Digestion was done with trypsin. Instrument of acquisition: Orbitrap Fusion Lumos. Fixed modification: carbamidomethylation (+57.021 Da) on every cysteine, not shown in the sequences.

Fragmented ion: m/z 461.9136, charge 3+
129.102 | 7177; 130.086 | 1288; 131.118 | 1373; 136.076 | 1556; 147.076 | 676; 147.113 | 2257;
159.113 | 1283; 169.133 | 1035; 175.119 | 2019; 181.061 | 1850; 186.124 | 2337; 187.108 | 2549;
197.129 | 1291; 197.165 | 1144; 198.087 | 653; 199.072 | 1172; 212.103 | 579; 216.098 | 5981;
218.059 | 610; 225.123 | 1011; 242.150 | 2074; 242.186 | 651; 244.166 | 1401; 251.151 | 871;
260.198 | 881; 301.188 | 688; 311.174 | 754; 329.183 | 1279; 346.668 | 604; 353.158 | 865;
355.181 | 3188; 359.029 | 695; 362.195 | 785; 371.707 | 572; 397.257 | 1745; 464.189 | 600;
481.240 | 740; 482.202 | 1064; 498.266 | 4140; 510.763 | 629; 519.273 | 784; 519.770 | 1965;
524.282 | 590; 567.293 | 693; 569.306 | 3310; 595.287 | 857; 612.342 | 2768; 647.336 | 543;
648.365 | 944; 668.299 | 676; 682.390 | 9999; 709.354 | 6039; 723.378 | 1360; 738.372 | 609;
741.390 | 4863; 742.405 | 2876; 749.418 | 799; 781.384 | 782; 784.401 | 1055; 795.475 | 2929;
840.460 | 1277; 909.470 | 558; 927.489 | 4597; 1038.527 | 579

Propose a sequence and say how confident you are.
#1 SQLQSVESQHIK: 0.99

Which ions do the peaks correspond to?
147.11	y1
260.20	y2
397.26	y3
612.34	y5
741.39	y6
840.46	y7
927.49	y8
216.10	b2
329.18	b3
129.10	y1-18
130.09	y1-17
242.19	y2-18
723.38	y6-18
362.20	y6-18^2
1038.53	y9-17
519.27	y9-18^2
519.77	y9-17^2
198.09	b2-18
199.07	b2-17
311.17	b3-18
301.19	a3
353.16	int. SQH
482.20	int. ESQH

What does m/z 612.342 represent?
The peak at m/z 612.342 belongs to y5, i.e. the last 5 residues (SQHIK), charge 1+.